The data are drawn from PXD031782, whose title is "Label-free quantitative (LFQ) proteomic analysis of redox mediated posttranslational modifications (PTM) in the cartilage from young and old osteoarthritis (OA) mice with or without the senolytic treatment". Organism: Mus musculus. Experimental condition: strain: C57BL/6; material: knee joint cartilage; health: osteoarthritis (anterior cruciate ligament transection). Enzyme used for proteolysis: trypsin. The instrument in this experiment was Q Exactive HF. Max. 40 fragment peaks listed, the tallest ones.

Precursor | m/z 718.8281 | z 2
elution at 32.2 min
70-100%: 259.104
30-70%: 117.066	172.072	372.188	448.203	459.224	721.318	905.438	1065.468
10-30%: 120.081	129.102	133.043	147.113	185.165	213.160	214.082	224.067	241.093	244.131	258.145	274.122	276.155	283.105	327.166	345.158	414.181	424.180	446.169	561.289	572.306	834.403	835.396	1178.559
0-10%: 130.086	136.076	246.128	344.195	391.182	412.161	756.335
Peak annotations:
147.113,y1+ +K
276.155,y2+ +E
391.182,y3+ +D
448.203,y4+ +G
561.289,y5+ +I
721.318,y6+ +C(cam)
834.403,y7+ +L
905.438,y8+ +A
1065.468,y9+ +C(cam)
1178.559,y10+ +L
259.104,b2+ +(cam)-SN
372.188,b3+ +L
129.102,y1-H2O+
130.086,y1-NH3+
258.145,y2-H2O+
241.093,b2-H2O+
117.066,a1+
344.195,a3+
246.128,int(LC(cam)-CO)
274.122,int(LC(cam))
345.158,int(LC(cam)A)
446.169,int(C(cam)IGD)
133.043,imm C(cam)
Match: (cam)-SNLC(cam)ALC(cam)IGDEK
Estimated confidence: 0.70
Alternative assignments: anything else 0.30
Precursor neutral mass: 1435.642 Da